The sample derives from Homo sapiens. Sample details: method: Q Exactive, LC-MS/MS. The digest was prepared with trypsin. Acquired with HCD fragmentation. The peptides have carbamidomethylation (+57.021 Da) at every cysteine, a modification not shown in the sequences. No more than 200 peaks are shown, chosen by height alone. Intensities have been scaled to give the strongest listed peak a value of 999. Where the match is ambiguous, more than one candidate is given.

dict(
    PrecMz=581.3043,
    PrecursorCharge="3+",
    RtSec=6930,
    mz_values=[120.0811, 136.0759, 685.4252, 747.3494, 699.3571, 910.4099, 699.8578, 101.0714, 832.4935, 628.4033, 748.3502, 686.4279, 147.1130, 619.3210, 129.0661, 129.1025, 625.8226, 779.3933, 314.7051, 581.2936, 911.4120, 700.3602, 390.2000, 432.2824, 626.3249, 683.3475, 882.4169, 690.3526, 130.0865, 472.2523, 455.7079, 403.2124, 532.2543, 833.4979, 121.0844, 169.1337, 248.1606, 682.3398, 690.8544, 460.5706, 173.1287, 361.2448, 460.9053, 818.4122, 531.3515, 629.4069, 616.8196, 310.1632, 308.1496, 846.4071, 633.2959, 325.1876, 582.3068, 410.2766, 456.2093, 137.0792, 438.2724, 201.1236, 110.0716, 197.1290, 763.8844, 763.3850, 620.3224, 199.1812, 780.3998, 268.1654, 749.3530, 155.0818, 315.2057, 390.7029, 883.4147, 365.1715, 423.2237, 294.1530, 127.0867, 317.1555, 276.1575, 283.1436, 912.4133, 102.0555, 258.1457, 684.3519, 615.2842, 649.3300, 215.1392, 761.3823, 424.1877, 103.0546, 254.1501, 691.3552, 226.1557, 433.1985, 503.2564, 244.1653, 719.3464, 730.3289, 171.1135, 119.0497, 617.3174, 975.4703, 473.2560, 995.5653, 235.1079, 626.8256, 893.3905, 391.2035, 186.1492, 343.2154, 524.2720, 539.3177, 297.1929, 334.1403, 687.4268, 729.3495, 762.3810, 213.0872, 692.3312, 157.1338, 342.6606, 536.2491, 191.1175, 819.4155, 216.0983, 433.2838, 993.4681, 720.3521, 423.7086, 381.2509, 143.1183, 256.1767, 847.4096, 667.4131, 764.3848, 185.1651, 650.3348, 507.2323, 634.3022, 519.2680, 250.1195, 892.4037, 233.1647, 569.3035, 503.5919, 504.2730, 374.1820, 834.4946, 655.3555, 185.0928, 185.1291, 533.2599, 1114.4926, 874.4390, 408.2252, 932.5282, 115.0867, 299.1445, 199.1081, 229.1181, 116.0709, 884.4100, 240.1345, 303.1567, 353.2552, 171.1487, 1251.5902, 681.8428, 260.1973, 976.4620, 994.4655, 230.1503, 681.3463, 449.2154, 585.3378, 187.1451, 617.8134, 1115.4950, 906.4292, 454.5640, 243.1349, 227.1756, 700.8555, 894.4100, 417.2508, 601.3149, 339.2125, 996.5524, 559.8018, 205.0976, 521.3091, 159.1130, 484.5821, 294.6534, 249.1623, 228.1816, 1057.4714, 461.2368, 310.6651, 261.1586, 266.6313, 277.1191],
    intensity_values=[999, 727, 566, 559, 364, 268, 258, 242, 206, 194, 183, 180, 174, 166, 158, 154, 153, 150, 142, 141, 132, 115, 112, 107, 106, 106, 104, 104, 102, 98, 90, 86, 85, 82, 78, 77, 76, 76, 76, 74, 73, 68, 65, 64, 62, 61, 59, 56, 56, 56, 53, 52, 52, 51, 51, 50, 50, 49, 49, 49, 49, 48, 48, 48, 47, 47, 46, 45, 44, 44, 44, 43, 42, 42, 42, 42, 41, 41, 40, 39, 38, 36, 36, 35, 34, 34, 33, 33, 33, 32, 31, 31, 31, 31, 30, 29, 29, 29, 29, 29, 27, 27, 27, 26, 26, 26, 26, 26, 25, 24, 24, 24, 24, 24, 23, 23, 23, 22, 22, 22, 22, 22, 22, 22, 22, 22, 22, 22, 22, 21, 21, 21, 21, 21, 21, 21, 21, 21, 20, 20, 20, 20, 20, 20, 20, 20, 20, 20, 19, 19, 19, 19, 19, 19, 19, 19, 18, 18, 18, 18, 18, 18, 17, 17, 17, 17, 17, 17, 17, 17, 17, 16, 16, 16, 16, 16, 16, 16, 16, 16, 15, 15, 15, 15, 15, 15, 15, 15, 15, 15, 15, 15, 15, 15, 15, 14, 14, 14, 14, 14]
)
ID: RVM(ox)ETNYFGPVALTK - 0.99
Mods: oxidation on M3
Elemental formula: C78H124N20O23S
Theoretical neutral mass: 1740.8869 Da
Precursor mass error: +2.4 ppm
Intensity explained: 57%
Cleavages seen: 13 of 14
Taxon: Homo sapiens
Measured neutral mass: 1740.891 Da
What each peak is: 102.0555 = imm E, 116.0709 = y2-NH3^2, 120.0811 = b2-NH3^2, 127.0867 = int(GP-CO), 129.1025 = y1-H2O, 130.0865 = y1-NH3, 136.0759 = imm Y, 137.0792 = imm Y iso1, 143.1183 = int(VA-CO), 147.1130 = y1, 155.0818 = int(GP), 157.1338 = int(AL-CO), 169.1337 = int(PV-CO), 171.1135 = int(VA), 185.1291 = int(AL), 187.1451 = int(LT-CO), 197.1290 = int(PV), 205.0976 = int(FG), 215.1392 = int(LT), 216.0983 = int(TN), 230.1503 = y2-H2O, 248.1606 = y2, 249.1623 = y2 iso1, 254.1501 = int(GPV), 256.1767 = b2, 266.6313 = b4^2, 268.1654 = int(PVA), 308.1496 = b5-H2O^2, 314.7051 = y6^2, 315.2057 = y6^2 iso1, 317.1555 = b5^2, 325.1876 = int(GPVA), 339.2125 = b3-CH4SO, 343.2154 = y7^2, 361.2448 = y3, 365.1715 = b6-H2O^2, 381.2509 = int(PVAL), 403.2124 = b3, 432.2824 = y4, 433.2838 = y4 iso1, 455.7079 = b7^2, 456.2093 = b7^2 iso1, 531.3515 = y5, 532.2543 = b4, 533.2599 = b4 iso1, 569.3035 = b5-CH4SO, 628.4033 = y6, 629.4069 = y6 iso1, 667.4131 = y7-H2O, 683.3475 = b6-CH4SO, 684.3519 = b6-CH4SO iso1, 685.4252 = y7, 686.4279 = y7 iso1, 687.4268 = y7 iso2, 719.3464 = a6, 720.3521 = a6 iso1, 747.3494 = b6, 748.3502 = b6 iso1, 749.3530 = b6 iso2, 832.4935 = y8, 833.4979 = y8 iso1, 834.4946 = y8 iso2, 846.4071 = b7-CH4SO, 847.4096 = b7-CH4SO iso1, 882.4169 = a7, 883.4147 = a7 iso1, 884.4100 = a7 iso2, 892.4037 = b7-H2O, 893.3905 = b7-NH3, 910.4099 = b7, 911.4120 = b7 iso1, 912.4133 = b7 iso2, 995.5653 = y9, 1057.4714 = b8, 1114.4926 = b9, 1115.4950 = b9 iso1